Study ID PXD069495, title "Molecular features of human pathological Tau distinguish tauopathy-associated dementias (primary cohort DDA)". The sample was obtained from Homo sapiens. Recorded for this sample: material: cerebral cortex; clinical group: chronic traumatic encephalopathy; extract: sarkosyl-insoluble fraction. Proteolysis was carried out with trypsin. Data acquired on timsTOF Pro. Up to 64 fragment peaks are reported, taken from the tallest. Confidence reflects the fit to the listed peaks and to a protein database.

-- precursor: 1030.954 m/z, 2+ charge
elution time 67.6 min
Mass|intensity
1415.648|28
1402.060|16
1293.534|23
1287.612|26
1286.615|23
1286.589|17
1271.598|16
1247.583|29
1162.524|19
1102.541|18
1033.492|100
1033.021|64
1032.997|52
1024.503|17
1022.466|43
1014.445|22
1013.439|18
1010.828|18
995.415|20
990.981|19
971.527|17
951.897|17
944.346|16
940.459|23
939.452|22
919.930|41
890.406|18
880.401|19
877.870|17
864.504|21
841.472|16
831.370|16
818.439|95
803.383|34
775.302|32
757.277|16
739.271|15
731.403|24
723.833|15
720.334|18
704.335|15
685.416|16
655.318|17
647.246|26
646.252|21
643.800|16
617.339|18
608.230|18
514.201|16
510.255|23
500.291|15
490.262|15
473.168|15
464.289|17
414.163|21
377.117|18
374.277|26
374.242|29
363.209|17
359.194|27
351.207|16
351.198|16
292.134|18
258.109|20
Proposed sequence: GASSPDMEPSYGGGLFDM(+15.99)VK (prob. 0.90)
Monoisotopic mass: 2059.8867 Da
Explained intensity: 18%
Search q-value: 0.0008
Protein match: Auxilin (DNAJC6, O75061)
Protein positions: 8-27
Observed mass: 2059.893 Da
Labelled peaks: 643.800 (y_12(2+)); 646.252 (b_7); 655.318 (y_5); 757.277 (b_8-H2O); 775.302 (b_8); 831.370 (y_15(2+)); 939.452 (y_9); 940.459 (y_9 13C); 1102.541 (y_10); 1286.615 (y_12); 1287.612 (y_12 13C); 1293.534 (b_14); 1415.648 (y_13)